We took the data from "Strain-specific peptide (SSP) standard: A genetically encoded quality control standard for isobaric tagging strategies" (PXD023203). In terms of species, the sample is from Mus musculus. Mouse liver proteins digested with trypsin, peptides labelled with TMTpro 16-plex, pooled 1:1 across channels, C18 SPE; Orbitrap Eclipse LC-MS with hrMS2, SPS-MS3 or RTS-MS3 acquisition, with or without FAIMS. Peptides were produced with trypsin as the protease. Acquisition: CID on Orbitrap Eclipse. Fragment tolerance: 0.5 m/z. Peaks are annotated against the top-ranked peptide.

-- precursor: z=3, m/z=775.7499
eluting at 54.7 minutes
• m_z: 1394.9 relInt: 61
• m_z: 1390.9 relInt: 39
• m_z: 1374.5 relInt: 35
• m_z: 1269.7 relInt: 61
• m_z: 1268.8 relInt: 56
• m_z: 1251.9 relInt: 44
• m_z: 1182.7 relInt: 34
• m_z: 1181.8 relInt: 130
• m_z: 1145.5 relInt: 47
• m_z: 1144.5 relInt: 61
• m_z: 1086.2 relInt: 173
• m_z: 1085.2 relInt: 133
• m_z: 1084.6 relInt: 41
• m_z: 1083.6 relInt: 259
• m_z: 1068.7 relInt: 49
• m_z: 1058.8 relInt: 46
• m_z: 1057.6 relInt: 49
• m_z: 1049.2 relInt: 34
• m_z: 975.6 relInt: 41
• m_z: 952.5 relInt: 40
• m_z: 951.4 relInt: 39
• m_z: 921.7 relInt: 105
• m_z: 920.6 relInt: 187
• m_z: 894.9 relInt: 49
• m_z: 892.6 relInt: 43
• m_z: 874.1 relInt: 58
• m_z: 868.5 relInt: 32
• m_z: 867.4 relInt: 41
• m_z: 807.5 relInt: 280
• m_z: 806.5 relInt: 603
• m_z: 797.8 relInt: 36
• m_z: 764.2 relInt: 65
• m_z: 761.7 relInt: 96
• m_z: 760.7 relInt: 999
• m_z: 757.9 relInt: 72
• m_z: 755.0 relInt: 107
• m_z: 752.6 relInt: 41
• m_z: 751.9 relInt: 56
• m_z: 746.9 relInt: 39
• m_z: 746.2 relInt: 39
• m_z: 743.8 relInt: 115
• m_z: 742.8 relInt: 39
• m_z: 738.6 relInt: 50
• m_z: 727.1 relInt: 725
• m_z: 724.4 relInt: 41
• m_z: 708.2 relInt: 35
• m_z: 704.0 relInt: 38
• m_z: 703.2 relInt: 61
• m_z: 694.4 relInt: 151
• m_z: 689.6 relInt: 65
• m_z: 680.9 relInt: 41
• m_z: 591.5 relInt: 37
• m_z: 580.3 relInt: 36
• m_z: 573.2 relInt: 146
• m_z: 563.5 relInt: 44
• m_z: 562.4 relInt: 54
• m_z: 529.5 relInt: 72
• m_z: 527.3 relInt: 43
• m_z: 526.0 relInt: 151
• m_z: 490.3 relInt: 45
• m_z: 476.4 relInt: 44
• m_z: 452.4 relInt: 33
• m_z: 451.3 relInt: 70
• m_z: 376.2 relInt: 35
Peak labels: {"y1 +K(tmtpro)": 451.3, "y2 +T(fo)": 580.3, "y4 +PE": 806.5, "y5 +N": 920.6, "y6 +H": 1057.6, "y7 +S": 1144.5, "y7++": 573.2, "y15++": 975.6, "b1 +(tmtpro)-A": 376.2, "b8": 1068.7, "b9 +I": 1181.8, "b9++": 591.5, "b10 +S": 1268.8, "b12++ +HN": 760.7, "y2-H2O": 562.4, "b7-NH3": 952.5, "b8-H2O++": 526.0, "b11-H2O++": 694.4, "y4 isotope": 807.5, "y5 isotope": 921.7, "y7 isotope": 1145.5, "b9 isotope": 1182.7}
Match: (tmtpro)-ASGNYATVISHNPET(fo)K(tmtpro) - 0.90
Chemical formula: C89[13C]14H163N23[15N]4O33
Calculated mass: 2324.2258 Da
Error: +0.9 ppm
Share of listed intensity explained: 51%
Backbone bonds with an ion: 8 of 15